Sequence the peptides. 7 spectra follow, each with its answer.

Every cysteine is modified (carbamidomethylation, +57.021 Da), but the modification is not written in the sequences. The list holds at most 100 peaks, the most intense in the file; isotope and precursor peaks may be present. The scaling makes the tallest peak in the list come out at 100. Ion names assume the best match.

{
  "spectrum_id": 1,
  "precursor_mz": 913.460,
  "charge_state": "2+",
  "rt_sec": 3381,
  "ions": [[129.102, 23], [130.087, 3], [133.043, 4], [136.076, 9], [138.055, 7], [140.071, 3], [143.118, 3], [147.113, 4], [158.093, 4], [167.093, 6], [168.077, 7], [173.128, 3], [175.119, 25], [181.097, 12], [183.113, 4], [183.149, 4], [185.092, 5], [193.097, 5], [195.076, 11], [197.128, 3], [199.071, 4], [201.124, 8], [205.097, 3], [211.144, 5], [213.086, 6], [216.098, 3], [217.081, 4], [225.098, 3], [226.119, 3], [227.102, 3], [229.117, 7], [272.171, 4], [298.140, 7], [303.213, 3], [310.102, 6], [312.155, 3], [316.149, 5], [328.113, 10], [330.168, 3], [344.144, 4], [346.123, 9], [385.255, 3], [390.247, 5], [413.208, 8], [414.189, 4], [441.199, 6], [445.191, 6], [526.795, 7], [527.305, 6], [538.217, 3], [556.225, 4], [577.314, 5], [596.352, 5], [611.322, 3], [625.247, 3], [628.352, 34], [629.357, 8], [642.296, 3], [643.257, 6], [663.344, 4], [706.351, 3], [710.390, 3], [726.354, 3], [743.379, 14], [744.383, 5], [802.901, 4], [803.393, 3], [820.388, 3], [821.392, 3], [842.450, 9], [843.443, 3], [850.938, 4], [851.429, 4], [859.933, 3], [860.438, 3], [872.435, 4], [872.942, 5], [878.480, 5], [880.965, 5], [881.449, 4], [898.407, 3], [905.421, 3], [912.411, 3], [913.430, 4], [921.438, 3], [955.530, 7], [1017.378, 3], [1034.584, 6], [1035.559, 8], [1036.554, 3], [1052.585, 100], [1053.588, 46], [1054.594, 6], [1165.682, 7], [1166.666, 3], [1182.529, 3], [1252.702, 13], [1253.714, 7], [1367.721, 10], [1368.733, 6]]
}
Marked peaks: 175.119 is y(1) +R | 303.213 is y(2) +K | 390.247 is y(3) +S | 527.305 is y(4) +H | 628.352 is y(5) +T | 743.379 is y(6) +D | 842.450 is y(7) +V | 955.530 is y(8) +L | 1052.585 is y(9) +P | 526.795 is y(9)++ | 1252.702 is y(11) +SL | 1367.721 is y(12) +D | 346.123 is b(3) +ETN[Deamidated] | 158.093 is y(1)-NH3 | 611.322 is y(5)-NH3 | 726.354 is y(6)-NH3 | 1034.584 is y(9)-H2O | 1035.559 is y(9)-NH3 | 213.086 is b(2)-H2O | 328.113 is b(3)-H2O | 441.199 is b(4)-H2O | 556.225 is b(5)-H2O | 643.257 is b(6)-H2O | 173.128 is SL-CO internal | 183.113 is SL-H2O internal | 183.149 is LP-CO internal | 199.071 is TN[Deamidated]-H2O internal | 201.124 is SL internal | 211.144 is LP internal | 217.081 is TN[Deamidated] internal | 225.098 is HS internal | 229.117 is N[Deamidated]L internal | 298.140 is LDS-H2O internal | 312.155 is TN[Deamidated]L-H2O internal | 316.149 is LDS internal | 330.168 is TN[Deamidated]L internal | 344.144 is N[Deamidated]LD internal | 445.191 is TN[Deamidated]LD internal | 663.344 is PLVDTH internal | 629.357 is y(5) isotope | 744.383 is y(6) isotope | 1036.554 is y(9)-NH3 isotope | 1053.588 is y(9) isotope | 1054.594 is y(9) 2nd isotope | 1253.714 is y(11) isotope | 1368.733 is y(12) isotope
Best match: ETN[Deamidated]LDSLPLVDTHSKR (near certain)

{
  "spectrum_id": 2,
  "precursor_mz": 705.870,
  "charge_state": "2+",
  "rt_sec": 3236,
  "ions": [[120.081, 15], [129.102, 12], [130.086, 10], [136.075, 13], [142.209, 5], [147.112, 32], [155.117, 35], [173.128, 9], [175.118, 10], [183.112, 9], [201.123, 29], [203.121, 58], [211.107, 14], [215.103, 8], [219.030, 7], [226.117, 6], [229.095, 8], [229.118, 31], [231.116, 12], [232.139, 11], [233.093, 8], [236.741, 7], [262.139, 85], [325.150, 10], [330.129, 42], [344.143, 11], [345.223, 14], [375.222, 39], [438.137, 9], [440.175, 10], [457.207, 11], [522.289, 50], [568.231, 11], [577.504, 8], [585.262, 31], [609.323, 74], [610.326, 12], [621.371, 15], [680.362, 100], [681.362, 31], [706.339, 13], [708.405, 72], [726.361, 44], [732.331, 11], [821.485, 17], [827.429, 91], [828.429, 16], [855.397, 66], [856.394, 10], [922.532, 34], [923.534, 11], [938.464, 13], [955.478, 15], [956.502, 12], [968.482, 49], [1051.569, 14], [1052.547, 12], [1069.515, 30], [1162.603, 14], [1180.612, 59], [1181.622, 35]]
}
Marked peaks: 147.112 is y(1) +K | 262.139 is y(2) +D | 375.222 is y(3) +I | 522.289 is y(4) +F | 609.323 is y(5) +S | 680.362 is y(6) +A | 827.429 is y(7) +F | 129.102 is y(1)-H2O | 130.086 is y(1)-NH3 | 1051.569 is y(9)-H2O | 1052.547 is y(9)-NH3 | 325.150 is b(3)-NH3 | 120.081 is Imm-F | 610.326 is y(5) isotope | 681.362 is y(6) isotope | 828.429 is y(7) isotope
Best match: [Carbamyl]-ALNNKFASFIDK (very likely)
Probable second peptide in the scan: VMEETLSYLLGR (2+, m/z 705.87): 175.118 is y(1) | 231.116 is b(2) | 232.139 is y(2) | 345.223 is y(3) | 621.371 is y(5) | 708.405 is y(6) | 821.485 is y(7) | 922.532 is y(8) | 1180.612 is y(10)

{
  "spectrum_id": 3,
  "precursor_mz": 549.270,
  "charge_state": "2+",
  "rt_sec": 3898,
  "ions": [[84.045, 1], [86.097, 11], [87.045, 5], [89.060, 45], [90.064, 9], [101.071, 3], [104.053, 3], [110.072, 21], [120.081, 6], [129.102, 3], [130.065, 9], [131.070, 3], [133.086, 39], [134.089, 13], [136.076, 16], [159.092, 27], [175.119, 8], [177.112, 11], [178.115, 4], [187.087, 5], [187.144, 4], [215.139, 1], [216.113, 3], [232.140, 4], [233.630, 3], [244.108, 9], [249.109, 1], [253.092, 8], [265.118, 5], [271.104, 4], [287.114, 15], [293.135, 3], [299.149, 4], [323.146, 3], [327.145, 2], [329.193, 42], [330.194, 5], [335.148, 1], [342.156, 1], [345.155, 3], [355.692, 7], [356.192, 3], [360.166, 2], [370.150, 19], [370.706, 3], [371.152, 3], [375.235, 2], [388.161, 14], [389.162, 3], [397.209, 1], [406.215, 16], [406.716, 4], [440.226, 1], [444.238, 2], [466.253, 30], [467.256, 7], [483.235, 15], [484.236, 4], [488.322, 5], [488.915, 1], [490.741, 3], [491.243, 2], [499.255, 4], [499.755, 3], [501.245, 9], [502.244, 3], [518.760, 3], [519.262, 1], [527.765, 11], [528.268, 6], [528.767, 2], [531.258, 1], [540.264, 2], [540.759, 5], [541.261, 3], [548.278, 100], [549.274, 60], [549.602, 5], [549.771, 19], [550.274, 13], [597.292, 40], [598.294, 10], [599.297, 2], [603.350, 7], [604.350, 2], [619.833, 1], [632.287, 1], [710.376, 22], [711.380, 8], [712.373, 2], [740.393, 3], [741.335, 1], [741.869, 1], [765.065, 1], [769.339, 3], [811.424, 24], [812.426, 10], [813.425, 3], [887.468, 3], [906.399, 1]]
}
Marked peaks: 175.119 is y(1) +R | 232.140 is y(2) +G | 329.193 is y(3) +P | 466.253 is y(4) +H | 233.630 is y(4)++ | 597.292 is y(5) +M | 299.149 is y(5)++ | 710.376 is y(6) +L | 355.692 is y(6)++ | 811.424 is y(7) +T | 406.215 is y(7)++ | 499.255 is y(8)++ +W | 287.114 is b(2) +[Carbamyl]-GW | 388.161 is b(3) +T | 501.245 is b(4) +L | 632.287 is b(5) +M | 769.339 is b(6) +H | 397.209 is y(7)-H2O++ | 490.741 is y(8)-NH3++ | 370.150 is b(3)-H2O | 483.235 is b(4)-H2O | 360.166 is a(3) | 540.264 is parent-H2O++ | 540.759 is parent-NH3++ | 187.144 is TL-CO internal | 215.139 is TL internal | 86.097 is Imm-L/I | 104.053 is Imm-M | 110.072 is Imm-H | 159.092 is Imm-W | 330.194 is y(3) isotope | 356.192 is y(6)++ isotope | 371.152 is b(3)-H2O isotope | 389.162 is b(3) isotope | 406.716 is y(7)++ isotope | 467.256 is y(4) isotope | 484.236 is b(4)-H2O isotope | 491.243 is y(8)-NH3++ isotope | 499.755 is y(8)++ isotope | 541.261 is parent-NH3++ isotope | 598.294 is y(5) isotope | 599.297 is y(5) 2nd isotope | 711.380 is y(6) isotope | 812.426 is y(7) isotope | 813.425 is y(7) 2nd isotope
Best match: [Carbamyl]-GWTLMHPGR (near certain)

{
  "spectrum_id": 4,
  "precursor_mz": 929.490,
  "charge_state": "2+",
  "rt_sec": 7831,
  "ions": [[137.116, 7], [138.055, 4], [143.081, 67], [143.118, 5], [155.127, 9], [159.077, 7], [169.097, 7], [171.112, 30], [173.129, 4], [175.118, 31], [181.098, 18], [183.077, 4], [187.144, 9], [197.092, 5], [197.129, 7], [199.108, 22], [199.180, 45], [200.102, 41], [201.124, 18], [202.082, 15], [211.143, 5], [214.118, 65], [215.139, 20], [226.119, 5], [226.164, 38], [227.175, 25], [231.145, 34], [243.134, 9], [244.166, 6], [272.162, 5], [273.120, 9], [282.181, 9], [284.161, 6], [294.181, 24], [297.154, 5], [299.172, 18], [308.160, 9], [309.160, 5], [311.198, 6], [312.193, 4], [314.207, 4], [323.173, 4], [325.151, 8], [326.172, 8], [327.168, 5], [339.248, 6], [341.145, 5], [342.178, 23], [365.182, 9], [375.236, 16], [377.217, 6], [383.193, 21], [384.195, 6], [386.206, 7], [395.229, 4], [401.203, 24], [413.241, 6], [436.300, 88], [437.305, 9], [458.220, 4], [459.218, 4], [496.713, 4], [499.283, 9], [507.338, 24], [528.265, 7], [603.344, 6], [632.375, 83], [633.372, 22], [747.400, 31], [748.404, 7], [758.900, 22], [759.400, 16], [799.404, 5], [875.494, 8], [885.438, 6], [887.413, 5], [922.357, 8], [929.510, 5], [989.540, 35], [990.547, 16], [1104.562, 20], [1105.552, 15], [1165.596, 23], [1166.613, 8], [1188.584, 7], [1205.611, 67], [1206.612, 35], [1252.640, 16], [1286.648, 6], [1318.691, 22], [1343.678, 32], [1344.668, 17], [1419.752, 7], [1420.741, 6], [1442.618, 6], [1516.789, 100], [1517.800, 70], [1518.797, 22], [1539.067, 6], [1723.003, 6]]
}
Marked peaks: 175.118 is y(1) +R | 375.236 is y(3) +TV | 632.375 is y(6) +GTV | 747.400 is y(7) +D | 875.494 is y(8) +K | 989.540 is y(9) +N | 1104.562 is y(10) +D | 1205.611 is y(11) +T | 1318.691 is y(12) +I | 1419.752 is y(13) +T | 1516.789 is y(14) +P | 758.900 is y(14)++ | 143.081 is b(1) +[Carbamyl]-V | 214.118 is b(2) +A | 342.178 is b(3) +Q | 1188.584 is y(11)-NH3 | 325.151 is b(3)-NH3 | 294.181 is PTI-H2O internal | 297.154 is AQP internal | 312.193 is PTI internal | 327.168 is QPT internal | 413.241 is PTIT internal | 459.218 is TDNK internal | 528.265 is PTITD internal | 633.372 is y(6) isotope | 748.404 is y(7) isotope | 759.400 is y(14)++ isotope | 990.547 is y(9) isotope | 1206.612 is y(11) isotope | 1517.800 is y(14) isotope | 1518.797 is y(14) 2nd isotope
Best match: [Carbamyl]-VAQPTITDNKDGTVTVR (near certain)

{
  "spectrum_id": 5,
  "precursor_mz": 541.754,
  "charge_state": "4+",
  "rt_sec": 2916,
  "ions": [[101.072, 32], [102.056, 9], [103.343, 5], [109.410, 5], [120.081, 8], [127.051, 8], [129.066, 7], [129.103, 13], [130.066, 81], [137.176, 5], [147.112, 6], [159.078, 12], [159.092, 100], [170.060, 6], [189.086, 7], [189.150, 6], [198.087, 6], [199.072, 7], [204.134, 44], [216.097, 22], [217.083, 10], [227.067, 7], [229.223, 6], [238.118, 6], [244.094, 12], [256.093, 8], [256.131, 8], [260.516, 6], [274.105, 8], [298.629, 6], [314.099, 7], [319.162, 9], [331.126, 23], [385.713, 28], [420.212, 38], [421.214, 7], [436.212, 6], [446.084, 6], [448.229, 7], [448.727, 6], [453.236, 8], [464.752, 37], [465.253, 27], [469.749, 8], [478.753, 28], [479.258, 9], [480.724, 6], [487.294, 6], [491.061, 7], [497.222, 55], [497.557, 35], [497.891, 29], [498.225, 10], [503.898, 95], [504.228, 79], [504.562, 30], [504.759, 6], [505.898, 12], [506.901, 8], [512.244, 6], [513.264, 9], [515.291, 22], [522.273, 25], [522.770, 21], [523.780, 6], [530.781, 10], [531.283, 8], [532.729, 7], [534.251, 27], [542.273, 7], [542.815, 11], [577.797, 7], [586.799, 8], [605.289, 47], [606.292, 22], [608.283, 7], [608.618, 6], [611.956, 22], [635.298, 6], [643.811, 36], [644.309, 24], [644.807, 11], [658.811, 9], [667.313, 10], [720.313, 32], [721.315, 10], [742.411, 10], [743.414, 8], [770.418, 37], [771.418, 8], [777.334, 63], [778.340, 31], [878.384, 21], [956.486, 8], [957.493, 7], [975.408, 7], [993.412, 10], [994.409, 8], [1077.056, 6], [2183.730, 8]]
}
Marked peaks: 147.112 is y(1) +K | 204.134 is y(2) +G | 319.162 is y(3) +N[Deamidated] | 420.212 is y(4) +T | 534.251 is y(5) +N | 605.289 is y(6) +A | 720.313 is y(7) +D | 777.334 is y(8) +G | 878.384 is y(9) +T | 993.412 is y(10) +D | 515.291 is b(4) | 770.418 is b(7) +PSA | 385.713 is b(7)++ | 956.486 is b(8) +W | 478.753 is b(8)++ | 522.273 is b(9)++ +S | 643.811 is b(11)++ +QD | 129.103 is y(1)-H2O | 975.408 is y(10)-H2O | 469.749 is b(8)-H2O++ | 513.264 is b(9)-H2O++ | 635.298 is b(11)-NH3++ | 159.078 is SA internal | 189.086 is DT-CO internal | 198.087 is SQ-H2O internal | 199.072 is DT-H2O internal | 216.097 is SQ internal | 217.083 is DT internal | 238.118 is PSA-H2O internal | 244.094 is QD internal | 256.093 is DTG-H2O internal | 256.131 is PSA internal | 274.105 is DTG internal | 331.126 is SQD internal | 101.072 is Imm-Q | 102.056 is Imm-E | 159.092 is Imm-W | 421.214 is y(4) isotope | 479.258 is b(8)++ isotope | 522.770 is b(9)++ isotope | 606.292 is y(6) isotope | 644.309 is b(11)++ isotope | 644.807 is b(11)++ 2nd isotope | 721.315 is y(7) isotope | 771.418 is b(7) isotope | 778.340 is y(8) isotope | 957.493 is b(8) isotope | 994.409 is y(10) isotope
Best match: RKTEPSAWSQDTGDANTN[Deamidated]GK (near certain)

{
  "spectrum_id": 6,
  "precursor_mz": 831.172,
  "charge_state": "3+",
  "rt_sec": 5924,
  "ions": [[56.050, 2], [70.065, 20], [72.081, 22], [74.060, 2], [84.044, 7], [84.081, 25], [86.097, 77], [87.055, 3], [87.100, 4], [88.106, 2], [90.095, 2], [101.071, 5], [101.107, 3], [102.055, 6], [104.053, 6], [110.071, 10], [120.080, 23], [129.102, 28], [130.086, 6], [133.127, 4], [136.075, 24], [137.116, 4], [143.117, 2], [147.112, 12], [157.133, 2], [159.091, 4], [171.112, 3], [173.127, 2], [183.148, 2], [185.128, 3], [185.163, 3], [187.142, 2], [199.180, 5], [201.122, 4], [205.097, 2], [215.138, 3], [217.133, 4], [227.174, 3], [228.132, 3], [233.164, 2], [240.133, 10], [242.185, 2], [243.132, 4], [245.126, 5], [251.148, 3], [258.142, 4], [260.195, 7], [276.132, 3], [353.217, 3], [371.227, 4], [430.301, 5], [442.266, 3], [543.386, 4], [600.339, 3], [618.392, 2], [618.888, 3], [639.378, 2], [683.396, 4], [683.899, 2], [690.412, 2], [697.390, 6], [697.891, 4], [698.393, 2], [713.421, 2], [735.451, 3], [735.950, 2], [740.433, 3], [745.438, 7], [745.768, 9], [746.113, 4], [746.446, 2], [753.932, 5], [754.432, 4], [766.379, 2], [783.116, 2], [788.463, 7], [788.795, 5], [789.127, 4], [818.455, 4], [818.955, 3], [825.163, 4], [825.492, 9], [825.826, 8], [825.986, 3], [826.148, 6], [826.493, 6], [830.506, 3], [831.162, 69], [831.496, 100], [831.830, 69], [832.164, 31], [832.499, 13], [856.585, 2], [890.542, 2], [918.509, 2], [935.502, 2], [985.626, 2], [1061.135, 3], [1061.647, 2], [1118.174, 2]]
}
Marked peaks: 147.112 is y(1) +K | 74.060 is y(1)++ | 260.195 is y(2) +L | 187.142 is y(3)++ +L | 430.301 is y(4) +G | 543.386 is y(5) +L | 856.585 is y(8) +TVI | 985.626 is y(9) +E | 618.392 is y(11)++ +HL | 690.412 is y(13)++ +SG | 1061.135 is y(21)++ | 788.463 is y(23)+++ +EL | 258.142 is b(2) +KE | 371.227 is b(3) +L | 442.266 is b(4) +A | 600.339 is b(6) +SA | 713.421 is b(7) +L | 697.390 is b(14)++ | 753.932 is b(15)++ +L | 818.455 is b(16)++ +E | 918.509 is b(18)++ +TV | 129.102 is y(1)-H2O | 130.086 is y(1)-NH3 | 242.185 is y(2)-H2O | 240.133 is b(2)-H2O | 353.217 is b(3)-H2O | 101.107 is a(1) | 825.163 is parent-H2O+++ | 825.492 is parent-NH3+++ | 831.162 is parent+++ | 143.117 is LG-CO internal | 157.133 is LA-CO internal | 171.112 is LG internal | 173.127 is LS-CO internal | 185.128 is LA internal | 199.180 is IL-CO internal | 201.122 is LS internal | 215.138 is EL-CO internal | 227.174 is IL internal | 243.132 is EL internal | 251.148 is HL internal | 72.081 is Imm-V | 84.044 is Imm-E-H2O | 84.081 is Imm-K-NH3 | 86.097 is Imm-L/I | 102.055 is Imm-E | 110.071 is Imm-H | 87.100 is Imm-L/I isotope | 618.888 is y(11)++ isotope | 697.891 is b(14)++ isotope | 698.393 is b(14)++ 2nd isotope | 754.432 is b(15)++ isotope | 788.795 is y(23)+++ isotope | 789.127 is y(23)+++ 2nd isotope | 818.955 is b(16)++ isotope | 825.826 is parent-NH3+++ isotope | 831.496 is parent+++ isotope | 831.830 is parent+++ 2nd isotope | 832.164 is parent+++ 3rd isotope
Best match: KELASALKSALSGHLETVILGLLK (near certain)

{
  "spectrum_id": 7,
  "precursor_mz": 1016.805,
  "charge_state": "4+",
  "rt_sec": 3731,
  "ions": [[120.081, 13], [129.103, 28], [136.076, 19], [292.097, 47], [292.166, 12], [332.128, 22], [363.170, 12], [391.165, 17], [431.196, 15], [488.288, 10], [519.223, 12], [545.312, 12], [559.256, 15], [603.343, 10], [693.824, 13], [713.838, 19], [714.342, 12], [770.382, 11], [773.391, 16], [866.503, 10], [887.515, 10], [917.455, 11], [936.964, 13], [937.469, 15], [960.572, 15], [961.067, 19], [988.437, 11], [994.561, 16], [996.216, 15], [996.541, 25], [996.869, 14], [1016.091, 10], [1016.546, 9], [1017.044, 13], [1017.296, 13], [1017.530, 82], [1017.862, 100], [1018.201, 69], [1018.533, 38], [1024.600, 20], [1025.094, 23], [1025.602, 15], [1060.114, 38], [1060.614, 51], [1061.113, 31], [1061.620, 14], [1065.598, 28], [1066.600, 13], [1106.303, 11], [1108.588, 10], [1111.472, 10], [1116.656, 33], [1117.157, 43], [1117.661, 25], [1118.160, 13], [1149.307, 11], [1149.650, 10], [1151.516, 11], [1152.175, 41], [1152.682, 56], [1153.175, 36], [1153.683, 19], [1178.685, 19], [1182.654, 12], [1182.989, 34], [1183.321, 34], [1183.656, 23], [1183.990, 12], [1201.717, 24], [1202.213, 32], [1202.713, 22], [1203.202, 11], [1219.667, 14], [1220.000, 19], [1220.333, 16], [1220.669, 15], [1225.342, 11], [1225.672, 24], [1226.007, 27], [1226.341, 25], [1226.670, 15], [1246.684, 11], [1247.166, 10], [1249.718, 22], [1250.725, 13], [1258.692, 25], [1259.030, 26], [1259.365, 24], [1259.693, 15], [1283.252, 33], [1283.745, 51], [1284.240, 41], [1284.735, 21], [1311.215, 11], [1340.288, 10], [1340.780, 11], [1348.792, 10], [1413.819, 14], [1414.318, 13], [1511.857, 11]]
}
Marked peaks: 603.343 is y(5) | 960.572 is y(16)++ | 1024.600 is y(17)++ +Q | 1060.114 is y(18)++ +A | 1116.656 is y(19)++ +I | 1152.175 is y(20)++ +A | 1201.717 is y(21)++ +V | 1283.252 is y(22)++ +Y | 1182.654 is y(30)+++ | 1225.342 is y(31)+++ +Q | 292.097 is b(3) +SGM[Oxidation] | 391.165 is b(4) +V | 519.223 is b(5) +Q | 1111.472 is b(10) | 693.824 is b(12)++ +KF | 129.103 is y(1)-H2O | 363.170 is a(4) | 292.166 is YK internal | 120.081 is Imm-F | 136.076 is Imm-Y | 961.067 is y(16)++ isotope | 1025.094 is y(17)++ isotope | 1025.602 is y(17)++ 2nd isotope | 1060.614 is y(18)++ isotope | 1061.113 is y(18)++ 2nd isotope | 1061.620 is y(18)++ 3rd isotope | 1117.157 is y(19)++ isotope | 1117.661 is y(19)++ 2nd isotope | 1118.160 is y(19)++ 3rd isotope | 1152.682 is y(20)++ isotope | 1153.175 is y(20)++ 2nd isotope | 1153.683 is y(20)++ 3rd isotope | 1182.989 is y(30)+++ isotope | 1183.321 is y(30)+++ 2nd isotope | 1183.656 is y(30)+++ 3rd isotope | 1202.213 is y(21)++ isotope | 1202.713 is y(21)++ 2nd isotope | 1225.672 is y(31)+++ isotope | 1226.007 is y(31)+++ 2nd isotope | 1226.341 is y(31)+++ 3rd isotope | 1283.745 is y(22)++ isotope | 1284.240 is y(22)++ 2nd isotope | 1284.735 is y(22)++ 3rd isotope
Best match: SGM[Oxidation]VQTEAQYKFIYVAIAQFIETTKKKLEVLQSQK (near certain)

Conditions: The specimen is from Homo sapiens. Digestion was done with trypsin. Fragmentation used: HCD.